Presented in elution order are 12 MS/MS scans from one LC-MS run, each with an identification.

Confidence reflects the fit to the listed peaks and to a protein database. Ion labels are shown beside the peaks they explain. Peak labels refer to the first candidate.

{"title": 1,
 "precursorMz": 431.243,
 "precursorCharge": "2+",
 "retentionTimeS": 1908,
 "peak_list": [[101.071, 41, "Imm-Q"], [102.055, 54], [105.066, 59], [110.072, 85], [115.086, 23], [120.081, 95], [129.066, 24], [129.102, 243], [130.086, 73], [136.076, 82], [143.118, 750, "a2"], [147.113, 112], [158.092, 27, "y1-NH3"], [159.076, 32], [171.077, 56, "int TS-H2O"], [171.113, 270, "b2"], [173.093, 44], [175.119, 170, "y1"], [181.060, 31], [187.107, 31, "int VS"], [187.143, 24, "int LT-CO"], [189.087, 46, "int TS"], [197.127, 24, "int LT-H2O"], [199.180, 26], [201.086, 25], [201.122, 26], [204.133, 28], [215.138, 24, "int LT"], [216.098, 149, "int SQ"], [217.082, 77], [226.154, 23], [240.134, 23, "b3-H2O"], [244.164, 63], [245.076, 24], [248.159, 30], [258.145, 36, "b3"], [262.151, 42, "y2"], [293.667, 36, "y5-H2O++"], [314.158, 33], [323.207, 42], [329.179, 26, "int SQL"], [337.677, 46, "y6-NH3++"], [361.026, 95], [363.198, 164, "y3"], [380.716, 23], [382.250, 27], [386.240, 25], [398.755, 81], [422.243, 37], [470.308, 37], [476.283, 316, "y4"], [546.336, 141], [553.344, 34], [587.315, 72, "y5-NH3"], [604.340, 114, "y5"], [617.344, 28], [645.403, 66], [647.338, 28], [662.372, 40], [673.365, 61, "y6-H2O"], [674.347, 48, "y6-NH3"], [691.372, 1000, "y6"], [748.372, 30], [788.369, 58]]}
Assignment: AVSQLTSR [0.99]
Formula: C35H64N12O13
Calculated monoisotopic mass: 860.4716 Da
Measured neutral mass: 860.471 Da

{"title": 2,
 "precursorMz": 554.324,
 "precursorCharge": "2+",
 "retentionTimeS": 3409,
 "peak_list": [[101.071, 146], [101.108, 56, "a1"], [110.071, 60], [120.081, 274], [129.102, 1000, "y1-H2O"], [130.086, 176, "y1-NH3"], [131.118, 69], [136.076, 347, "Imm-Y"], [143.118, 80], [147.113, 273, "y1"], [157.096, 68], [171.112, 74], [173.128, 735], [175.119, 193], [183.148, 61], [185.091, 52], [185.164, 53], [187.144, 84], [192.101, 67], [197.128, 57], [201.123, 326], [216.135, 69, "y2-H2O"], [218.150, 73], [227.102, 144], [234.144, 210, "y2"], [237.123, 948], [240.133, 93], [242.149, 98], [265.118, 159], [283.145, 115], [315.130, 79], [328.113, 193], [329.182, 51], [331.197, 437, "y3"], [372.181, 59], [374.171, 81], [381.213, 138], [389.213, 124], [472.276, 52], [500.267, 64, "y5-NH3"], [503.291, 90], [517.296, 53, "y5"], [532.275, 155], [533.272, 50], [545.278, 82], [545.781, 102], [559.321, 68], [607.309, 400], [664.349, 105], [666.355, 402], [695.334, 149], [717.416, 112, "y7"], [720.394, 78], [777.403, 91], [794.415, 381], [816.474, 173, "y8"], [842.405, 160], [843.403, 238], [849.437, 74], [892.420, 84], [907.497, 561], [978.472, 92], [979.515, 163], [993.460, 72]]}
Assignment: KYVSISVPSK [0.99]
Formula: C51H86N12O15
Calculated monoisotopic mass: 1106.6336 Da
Measured neutral mass: 1106.633 Da

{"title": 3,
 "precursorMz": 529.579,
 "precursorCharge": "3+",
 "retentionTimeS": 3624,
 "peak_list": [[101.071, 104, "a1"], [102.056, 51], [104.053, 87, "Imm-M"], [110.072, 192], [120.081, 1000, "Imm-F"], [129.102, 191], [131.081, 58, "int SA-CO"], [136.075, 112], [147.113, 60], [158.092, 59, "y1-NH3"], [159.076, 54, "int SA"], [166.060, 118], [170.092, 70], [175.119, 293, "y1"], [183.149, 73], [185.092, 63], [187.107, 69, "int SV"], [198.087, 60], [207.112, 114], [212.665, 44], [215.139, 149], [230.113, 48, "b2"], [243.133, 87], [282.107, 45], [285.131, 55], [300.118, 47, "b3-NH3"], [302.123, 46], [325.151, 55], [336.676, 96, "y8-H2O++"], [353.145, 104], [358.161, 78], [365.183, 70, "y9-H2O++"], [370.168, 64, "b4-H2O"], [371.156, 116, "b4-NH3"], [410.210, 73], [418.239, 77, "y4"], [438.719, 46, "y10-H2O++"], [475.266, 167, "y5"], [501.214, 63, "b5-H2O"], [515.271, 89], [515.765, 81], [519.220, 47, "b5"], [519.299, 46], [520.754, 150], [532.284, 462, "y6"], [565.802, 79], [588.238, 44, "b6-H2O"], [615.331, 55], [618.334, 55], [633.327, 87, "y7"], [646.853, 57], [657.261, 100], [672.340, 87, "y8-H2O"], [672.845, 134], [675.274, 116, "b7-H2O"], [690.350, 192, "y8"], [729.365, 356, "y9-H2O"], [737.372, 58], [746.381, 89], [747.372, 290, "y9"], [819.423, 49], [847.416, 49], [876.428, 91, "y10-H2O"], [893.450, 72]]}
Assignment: QTSAMSSFGGTGGGSVR [0.99]
Formula: C63H103N21O25S
Calculated monoisotopic mass: 1585.7155 Da
Measured neutral mass: 1585.715 Da

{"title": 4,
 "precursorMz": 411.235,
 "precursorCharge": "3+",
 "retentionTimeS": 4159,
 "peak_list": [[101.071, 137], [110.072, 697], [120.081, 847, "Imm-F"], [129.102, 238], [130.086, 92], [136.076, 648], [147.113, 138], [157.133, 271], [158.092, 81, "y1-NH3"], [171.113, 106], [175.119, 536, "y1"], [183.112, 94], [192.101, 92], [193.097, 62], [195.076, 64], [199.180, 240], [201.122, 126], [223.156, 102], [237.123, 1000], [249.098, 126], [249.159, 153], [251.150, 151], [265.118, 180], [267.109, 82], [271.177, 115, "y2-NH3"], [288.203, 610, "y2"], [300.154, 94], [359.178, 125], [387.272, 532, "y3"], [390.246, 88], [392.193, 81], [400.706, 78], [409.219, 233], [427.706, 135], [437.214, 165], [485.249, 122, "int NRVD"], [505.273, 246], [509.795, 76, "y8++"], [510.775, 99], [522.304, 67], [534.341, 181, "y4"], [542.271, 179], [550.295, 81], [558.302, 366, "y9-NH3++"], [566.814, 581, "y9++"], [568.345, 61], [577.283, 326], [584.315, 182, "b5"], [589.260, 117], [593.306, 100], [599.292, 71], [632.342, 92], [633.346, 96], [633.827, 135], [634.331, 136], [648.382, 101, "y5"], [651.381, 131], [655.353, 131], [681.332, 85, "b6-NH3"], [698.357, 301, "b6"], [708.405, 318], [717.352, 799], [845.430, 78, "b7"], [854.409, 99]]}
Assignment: VNRVDNFVLR [0.99]
Formula: C54H90N18O15
Calculated monoisotopic mass: 1230.6833 Da
Measured neutral mass: 1230.683 Da
Another precursor seems to contribute: TYIIGELHPDDRSK, charge 4, m/z 411.72; its peaks: 147.11 y1 | 265.12 b2 | 390.25 y3 | 505.27 y4 | 717.35 y6 | 854.41 y7

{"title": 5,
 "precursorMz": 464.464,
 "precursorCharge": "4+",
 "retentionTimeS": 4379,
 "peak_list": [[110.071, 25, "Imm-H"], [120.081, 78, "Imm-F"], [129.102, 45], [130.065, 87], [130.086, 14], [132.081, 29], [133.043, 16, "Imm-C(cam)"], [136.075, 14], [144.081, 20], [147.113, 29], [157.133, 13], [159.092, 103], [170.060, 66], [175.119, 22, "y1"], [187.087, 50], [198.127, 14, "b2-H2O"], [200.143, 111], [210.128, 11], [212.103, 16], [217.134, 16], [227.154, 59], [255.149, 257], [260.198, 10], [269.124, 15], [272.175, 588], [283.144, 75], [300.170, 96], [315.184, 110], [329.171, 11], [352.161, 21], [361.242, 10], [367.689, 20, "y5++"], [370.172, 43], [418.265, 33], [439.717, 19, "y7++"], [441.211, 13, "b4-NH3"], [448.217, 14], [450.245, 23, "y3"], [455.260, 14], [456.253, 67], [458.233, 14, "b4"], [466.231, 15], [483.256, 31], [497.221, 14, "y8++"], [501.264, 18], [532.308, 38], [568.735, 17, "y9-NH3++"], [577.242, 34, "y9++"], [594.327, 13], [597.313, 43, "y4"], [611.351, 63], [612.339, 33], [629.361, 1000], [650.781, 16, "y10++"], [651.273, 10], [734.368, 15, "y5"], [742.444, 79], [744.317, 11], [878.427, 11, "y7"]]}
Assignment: SKNQPFC[Carbamidomethyl]DGSHFFQR [0.90]
Formula: C81H115N25O24S
Calculated monoisotopic mass: 1853.8268 Da
Measured neutral mass: 1853.827 Da
Another precursor seems to contribute: WLPNGTLK, charge 2, m/z 464.77; its peaks: 147.11 y1 | 260.20 y2 | 300.17 b2 | 361.24 y3 | 418.27 y4 | 532.31 y5 | 629.36 y6 | 742.44 y7

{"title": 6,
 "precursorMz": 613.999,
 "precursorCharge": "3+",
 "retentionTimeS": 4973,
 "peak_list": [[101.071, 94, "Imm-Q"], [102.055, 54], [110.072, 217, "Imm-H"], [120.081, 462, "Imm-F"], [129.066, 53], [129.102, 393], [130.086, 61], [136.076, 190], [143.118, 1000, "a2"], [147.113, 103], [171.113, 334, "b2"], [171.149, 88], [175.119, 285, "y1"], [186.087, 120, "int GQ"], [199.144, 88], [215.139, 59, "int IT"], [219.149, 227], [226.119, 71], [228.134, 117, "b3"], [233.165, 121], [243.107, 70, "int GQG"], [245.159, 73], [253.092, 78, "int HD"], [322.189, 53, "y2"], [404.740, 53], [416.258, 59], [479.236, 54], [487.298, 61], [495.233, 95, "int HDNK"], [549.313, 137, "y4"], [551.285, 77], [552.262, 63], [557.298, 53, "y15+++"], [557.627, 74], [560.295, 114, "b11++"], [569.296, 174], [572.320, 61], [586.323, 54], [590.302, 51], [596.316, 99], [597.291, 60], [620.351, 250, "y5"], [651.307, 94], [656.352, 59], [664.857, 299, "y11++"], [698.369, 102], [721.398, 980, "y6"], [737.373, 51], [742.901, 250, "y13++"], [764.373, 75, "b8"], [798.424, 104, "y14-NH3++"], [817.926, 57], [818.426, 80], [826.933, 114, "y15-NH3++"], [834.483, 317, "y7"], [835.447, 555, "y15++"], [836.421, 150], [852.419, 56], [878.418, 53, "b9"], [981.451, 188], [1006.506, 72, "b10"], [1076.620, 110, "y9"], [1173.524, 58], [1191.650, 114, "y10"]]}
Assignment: GLGQGVHDNKITANLFR [0.99]
Formula: C80H130N26O24
Calculated monoisotopic mass: 1838.9751 Da
Measured neutral mass: 1838.975 Da

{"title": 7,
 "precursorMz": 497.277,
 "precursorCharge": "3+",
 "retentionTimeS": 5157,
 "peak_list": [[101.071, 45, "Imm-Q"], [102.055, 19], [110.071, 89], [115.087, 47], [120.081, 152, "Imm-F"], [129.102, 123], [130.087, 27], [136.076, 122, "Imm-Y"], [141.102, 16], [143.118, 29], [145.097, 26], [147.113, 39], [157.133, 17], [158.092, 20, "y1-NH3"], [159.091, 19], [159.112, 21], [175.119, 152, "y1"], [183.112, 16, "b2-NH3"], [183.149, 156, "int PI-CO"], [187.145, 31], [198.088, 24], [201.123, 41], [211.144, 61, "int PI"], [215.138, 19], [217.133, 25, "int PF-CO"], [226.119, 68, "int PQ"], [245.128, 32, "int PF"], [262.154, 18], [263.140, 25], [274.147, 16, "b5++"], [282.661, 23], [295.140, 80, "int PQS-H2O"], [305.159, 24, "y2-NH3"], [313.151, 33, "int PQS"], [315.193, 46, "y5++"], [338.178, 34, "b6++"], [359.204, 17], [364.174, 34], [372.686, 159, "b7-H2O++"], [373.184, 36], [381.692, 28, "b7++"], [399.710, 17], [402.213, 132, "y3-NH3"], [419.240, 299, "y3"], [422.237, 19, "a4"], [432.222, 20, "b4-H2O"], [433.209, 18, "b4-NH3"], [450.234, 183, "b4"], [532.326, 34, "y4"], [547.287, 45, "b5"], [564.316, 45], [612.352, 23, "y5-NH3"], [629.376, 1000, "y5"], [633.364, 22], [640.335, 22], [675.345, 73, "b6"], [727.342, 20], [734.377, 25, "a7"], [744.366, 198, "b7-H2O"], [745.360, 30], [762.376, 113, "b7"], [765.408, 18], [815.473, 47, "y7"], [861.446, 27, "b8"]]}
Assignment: KASYPQSVPIPFR [0.99]
Formula: C70H108N18O18
Calculated monoisotopic mass: 1488.8089 Da
Measured neutral mass: 1488.809 Da

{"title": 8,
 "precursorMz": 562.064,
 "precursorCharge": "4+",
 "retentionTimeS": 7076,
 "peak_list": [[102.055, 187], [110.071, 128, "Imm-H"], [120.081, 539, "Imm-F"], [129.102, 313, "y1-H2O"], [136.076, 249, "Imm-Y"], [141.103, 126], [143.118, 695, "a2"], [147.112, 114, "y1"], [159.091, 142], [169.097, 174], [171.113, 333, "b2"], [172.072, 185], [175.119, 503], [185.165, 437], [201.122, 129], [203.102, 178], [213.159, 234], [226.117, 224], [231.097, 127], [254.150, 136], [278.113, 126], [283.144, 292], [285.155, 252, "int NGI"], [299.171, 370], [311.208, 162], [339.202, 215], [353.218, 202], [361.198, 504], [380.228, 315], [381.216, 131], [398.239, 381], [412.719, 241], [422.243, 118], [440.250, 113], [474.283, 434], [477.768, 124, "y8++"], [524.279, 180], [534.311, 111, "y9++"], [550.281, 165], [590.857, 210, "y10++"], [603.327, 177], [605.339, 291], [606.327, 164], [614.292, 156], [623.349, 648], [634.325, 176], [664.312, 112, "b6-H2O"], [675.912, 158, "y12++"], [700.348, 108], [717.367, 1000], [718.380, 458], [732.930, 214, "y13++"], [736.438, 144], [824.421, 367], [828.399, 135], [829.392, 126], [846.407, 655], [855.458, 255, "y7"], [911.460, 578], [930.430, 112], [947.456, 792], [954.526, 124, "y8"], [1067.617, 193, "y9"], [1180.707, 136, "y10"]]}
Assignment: AVFYNSVNGIILVHDLTNKK [0.90]
Formula: C103H165N27O29
Calculated monoisotopic mass: 2244.2267 Da
Measured neutral mass: 2244.227 Da
Another precursor seems to contribute: QGIVPAGLTENELWR, charge 3, m/z 561.63; its peaks: 175.12 y1 | 299.17 b3 | 361.20 y2 | 398.24 b4 | 474.28 y3 | 603.33 y4 | 623.35 b7 | 717.37 y5 | 846.41 y6 | 947.46 y7

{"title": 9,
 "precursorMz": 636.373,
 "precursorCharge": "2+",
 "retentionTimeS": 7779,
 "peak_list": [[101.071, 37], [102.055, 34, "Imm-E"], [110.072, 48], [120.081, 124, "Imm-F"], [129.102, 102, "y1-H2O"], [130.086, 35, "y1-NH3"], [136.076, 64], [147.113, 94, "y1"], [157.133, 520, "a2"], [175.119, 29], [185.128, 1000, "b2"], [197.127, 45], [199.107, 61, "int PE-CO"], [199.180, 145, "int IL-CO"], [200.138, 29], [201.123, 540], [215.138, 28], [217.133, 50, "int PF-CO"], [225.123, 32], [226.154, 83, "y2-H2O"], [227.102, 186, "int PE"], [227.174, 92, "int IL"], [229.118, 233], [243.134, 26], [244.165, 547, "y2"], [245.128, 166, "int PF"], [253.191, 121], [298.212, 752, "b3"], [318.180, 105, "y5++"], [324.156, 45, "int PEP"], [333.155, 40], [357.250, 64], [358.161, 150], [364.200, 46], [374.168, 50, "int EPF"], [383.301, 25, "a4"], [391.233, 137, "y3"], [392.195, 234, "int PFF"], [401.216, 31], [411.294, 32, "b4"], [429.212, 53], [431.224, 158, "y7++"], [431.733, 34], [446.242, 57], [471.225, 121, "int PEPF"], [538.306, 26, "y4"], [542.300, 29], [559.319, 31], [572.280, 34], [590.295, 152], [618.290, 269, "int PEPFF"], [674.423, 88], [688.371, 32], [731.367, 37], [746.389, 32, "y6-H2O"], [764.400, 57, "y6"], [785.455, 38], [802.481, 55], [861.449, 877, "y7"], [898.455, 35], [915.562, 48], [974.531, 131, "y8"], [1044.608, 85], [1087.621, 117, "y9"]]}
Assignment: AILLPEPFFPK [0.99]
Formula: C65H98N12O14
Calculated monoisotopic mass: 1270.7325 Da
Measured neutral mass: 1270.731 Da
Another precursor seems to contribute: DIELQGFLIPK, charge 2, m/z 636.86; its peaks: 229.12 b2 | 357.25 y3 | 358.16 b3 | 674.42 y6 | 802.48 y7 | 915.56 y8 | 1044.61 y9

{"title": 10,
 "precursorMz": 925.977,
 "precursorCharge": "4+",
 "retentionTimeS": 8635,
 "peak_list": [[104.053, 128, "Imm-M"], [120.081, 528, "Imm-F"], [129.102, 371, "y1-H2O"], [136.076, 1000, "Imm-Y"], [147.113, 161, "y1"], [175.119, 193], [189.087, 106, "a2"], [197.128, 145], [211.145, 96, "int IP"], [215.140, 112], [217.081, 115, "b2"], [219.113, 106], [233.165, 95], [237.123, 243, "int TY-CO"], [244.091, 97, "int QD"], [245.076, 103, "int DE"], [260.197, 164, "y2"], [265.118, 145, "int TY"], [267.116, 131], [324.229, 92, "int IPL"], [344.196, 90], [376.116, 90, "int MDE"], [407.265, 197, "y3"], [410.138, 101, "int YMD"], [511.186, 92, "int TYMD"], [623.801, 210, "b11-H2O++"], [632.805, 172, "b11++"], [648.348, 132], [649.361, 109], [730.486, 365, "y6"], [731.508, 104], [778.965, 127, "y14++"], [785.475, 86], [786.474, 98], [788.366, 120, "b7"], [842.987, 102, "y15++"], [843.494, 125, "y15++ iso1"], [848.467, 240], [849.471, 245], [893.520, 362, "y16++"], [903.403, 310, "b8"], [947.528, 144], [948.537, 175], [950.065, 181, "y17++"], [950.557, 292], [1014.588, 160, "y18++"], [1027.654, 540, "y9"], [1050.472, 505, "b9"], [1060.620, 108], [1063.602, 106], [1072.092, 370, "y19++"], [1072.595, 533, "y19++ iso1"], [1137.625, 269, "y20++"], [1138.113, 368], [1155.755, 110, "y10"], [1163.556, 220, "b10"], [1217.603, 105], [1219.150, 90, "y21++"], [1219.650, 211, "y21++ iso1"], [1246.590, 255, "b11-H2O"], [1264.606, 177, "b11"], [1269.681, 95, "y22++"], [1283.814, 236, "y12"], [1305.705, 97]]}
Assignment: DTSQDKLDFITYMDELTQC[Carbamidomethyl]IGAKPSIPLLFIK [0.99]
Formula: C167H266N38O52S2
Calculated monoisotopic mass: 3699.8780 Da
Measured neutral mass: 3699.879 Da
Another precursor seems to contribute: ITVNTFPPQVHLLPPPSEELALNELVSLTC[Carbamidomethyl]LVR, charge 4, m/z 925.01; its peaks: 175.12 y1 | 215.14 b2 | 648.35 y5 | 848.47 y7 | 947.53 y8 | 1060.62 y9

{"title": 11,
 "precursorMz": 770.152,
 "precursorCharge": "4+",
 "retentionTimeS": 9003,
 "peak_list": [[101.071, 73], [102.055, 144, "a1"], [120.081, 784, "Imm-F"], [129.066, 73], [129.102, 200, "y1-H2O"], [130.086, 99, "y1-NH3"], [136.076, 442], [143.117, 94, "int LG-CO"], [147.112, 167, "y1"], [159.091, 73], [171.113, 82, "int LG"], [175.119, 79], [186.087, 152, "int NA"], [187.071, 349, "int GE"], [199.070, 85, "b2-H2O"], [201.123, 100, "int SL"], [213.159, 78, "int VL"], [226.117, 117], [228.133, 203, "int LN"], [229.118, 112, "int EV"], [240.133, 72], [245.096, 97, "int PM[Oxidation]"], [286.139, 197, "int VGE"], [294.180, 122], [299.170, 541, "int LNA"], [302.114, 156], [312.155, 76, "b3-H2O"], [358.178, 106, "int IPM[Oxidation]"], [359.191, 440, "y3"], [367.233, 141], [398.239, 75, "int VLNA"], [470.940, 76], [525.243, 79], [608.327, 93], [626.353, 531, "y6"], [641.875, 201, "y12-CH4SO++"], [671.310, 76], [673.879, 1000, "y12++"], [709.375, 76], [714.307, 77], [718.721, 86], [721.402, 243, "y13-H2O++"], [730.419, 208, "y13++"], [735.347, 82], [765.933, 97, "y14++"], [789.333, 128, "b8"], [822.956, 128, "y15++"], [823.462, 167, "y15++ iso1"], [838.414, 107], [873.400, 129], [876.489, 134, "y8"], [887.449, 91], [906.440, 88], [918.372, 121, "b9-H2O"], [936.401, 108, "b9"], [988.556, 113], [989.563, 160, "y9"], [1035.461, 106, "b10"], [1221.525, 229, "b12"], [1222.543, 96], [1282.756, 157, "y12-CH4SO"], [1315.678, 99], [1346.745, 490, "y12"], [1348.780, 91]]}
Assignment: ESLGEDTGFVGEVLNAIPM[Oxidation]LLHIPGLPDK [0.90]
Formula: C138H221N33O44S
Calculated monoisotopic mass: 3076.5791 Da
Measured neutral mass: 3076.579 Da

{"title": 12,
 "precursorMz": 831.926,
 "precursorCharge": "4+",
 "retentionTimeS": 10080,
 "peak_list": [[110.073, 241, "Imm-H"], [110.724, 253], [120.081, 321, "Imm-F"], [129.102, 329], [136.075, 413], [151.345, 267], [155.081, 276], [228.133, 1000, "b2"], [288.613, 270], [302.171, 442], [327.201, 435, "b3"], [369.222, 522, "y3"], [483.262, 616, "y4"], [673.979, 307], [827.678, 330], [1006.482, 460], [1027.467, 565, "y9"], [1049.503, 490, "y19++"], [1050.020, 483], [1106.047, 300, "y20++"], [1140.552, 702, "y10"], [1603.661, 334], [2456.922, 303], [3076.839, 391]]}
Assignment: VQVVATEVGGSSLSSTADFHLVLTDVNDNPPR [0.90]
Formula: C143H230N40O51
Calculated monoisotopic mass: 3323.6634 Da
Measured neutral mass: 3323.675 Da

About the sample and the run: The biological source of the sample is Mus musculus. Conditions of this sample: genotype: wild type; material: intestine; extract: integral membrane fraction (carbonate-extracted); time: adult. The sample was digested using trypsin.